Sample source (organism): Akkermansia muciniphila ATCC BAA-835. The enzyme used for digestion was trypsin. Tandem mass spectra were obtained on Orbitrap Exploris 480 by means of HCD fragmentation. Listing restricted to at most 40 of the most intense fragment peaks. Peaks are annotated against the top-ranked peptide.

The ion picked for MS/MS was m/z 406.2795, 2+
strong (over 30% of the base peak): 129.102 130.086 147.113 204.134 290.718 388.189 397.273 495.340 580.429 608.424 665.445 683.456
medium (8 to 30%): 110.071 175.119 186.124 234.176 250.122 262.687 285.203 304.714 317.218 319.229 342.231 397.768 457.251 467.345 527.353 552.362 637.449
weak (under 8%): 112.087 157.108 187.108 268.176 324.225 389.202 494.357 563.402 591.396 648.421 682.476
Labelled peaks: 112.09: immonium R-17 | 129.10: y1-18 | 130.09: y1-17 | 147.11: y1 | 186.12: y2-18 | 187.11: y2-17 | 204.13: y2 | 268.18: b2-17 | 285.20: b2 | 304.71: b5^2 | 317.22: y3 | 324.23: b6-18^2 | 397.27: precursor-18^2 | 397.77: precursor-17^2 | 467.35: a4 | 495.34: b4 | 527.35: y5 | 580.43: a5 | 591.40: b5-17 | 608.42: b5 | 637.45: a6 | 648.42: b6-17 | 665.45: b6
Candidate sequences:
#1 RKPLLGK - almost certain
Chemical formula: C37H70N12O8 | Share of listed intensity explained: 69% | Cleavages seen: 4 of 6 | From protein: Conserved hypothetical membrane protein (Amuc_0135, B2ULT5) | Position in protein: 467-473 | Order not shown by the fragments: R1-K2, P3-L4